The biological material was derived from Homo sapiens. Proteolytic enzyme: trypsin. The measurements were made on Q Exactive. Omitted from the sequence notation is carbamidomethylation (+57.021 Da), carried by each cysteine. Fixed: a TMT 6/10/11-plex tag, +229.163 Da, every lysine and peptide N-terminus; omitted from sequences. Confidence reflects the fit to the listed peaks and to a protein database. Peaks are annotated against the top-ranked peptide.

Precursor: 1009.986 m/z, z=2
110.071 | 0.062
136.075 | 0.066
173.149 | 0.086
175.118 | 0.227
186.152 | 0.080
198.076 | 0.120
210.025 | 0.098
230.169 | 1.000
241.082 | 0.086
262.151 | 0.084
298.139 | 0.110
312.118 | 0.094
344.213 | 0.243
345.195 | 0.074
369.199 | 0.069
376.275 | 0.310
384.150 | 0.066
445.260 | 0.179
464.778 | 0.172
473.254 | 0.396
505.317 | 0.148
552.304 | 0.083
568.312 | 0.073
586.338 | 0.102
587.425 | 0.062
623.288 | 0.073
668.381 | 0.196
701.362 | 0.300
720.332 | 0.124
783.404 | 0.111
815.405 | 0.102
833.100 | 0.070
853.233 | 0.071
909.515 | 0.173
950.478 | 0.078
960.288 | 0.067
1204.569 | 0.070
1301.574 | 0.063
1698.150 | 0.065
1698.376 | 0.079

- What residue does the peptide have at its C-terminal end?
  Lysine, i.e. K.

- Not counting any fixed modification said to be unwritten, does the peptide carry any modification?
  Yes: deamidation on Q11.

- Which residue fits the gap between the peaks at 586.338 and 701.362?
  Gap 115.024: aspartate (D), residue mass 115.027.

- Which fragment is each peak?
  y1 +K = 376.275, y2 +Q(deam) = 505.317, y3 +Y = 668.381, y4 +D = 783.404, y7 +YEE = 1204.569, b1 +N = 344.213, b2 +E = 473.254, b3 +I = 586.338, b4 +D = 701.362, b5 +N = 815.405, y8-NH3 = 1301.574, a2 = 445.260, immonium Y = 136.075, intact tag = 230.169

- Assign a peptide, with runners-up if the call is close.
  NEIDNYEEDYQ(deam)K
Conf.: almost certain, 99%